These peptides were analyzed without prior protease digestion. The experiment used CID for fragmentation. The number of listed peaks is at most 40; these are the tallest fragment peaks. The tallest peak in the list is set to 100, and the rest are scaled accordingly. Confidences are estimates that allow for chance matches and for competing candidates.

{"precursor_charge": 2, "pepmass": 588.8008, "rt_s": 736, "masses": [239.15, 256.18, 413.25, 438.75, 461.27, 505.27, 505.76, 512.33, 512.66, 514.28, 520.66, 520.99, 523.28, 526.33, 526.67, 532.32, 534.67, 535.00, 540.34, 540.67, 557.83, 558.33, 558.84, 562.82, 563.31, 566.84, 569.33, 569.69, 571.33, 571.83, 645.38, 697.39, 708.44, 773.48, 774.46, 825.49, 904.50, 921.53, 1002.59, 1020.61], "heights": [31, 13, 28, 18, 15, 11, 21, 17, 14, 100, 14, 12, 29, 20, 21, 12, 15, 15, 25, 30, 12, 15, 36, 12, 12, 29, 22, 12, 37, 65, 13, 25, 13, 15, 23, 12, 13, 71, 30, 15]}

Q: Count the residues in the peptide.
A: It has 9 residues.

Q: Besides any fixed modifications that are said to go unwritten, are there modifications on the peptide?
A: No, none.

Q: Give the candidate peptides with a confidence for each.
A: KRFHQKSDM
ID confidence: near certain, 98%
Other candidates: none found

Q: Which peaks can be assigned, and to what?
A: b6²⁺ = 413.25; b8-H2O²⁺ = 505.27; b8-NH3²⁺ = 505.76; b8²⁺ = 514.28; b4 = 569.33; b5 = 697.39; b6 = 825.49
Probable second peptide in the scan: VRFGGKKTQR, charge 2, m/z 588.85; its peaks: b2 = 256.18; y4 = 532.32; b6 = 645.38; b7 = 773.48; y7 = 774.46; y8 = 921.53; b9 = 1002.59